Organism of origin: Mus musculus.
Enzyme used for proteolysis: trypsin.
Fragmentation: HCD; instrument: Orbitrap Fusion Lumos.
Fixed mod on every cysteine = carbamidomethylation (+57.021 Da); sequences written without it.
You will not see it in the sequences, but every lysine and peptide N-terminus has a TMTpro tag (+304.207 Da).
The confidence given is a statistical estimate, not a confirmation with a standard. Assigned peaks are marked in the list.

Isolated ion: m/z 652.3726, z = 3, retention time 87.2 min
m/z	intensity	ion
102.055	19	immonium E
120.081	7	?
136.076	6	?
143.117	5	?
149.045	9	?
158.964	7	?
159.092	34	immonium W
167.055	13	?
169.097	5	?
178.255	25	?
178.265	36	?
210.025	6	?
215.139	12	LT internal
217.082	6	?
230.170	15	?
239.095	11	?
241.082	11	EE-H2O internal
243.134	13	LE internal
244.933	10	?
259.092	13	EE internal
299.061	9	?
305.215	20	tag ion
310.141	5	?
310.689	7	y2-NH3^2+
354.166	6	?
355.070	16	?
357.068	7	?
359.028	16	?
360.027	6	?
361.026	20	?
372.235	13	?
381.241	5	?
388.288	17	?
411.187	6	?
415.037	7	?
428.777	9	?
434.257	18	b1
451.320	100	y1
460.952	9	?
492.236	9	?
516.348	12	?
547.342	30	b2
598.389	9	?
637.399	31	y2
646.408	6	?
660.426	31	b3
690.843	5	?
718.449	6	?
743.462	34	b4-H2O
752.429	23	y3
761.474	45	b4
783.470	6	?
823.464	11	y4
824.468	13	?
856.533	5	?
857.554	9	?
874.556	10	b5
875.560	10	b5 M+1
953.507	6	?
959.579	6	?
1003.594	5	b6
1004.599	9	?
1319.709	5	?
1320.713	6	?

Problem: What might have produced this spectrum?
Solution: ELLTLEEADWK
Match probability: 0.99
Not ruled out: none close

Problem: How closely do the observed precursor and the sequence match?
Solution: Error +2.6 ppm vs. calculated m/z 652.3709.

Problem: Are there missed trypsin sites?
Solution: No, none.

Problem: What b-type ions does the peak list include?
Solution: b1, b2, b3, b4, b5 and b6.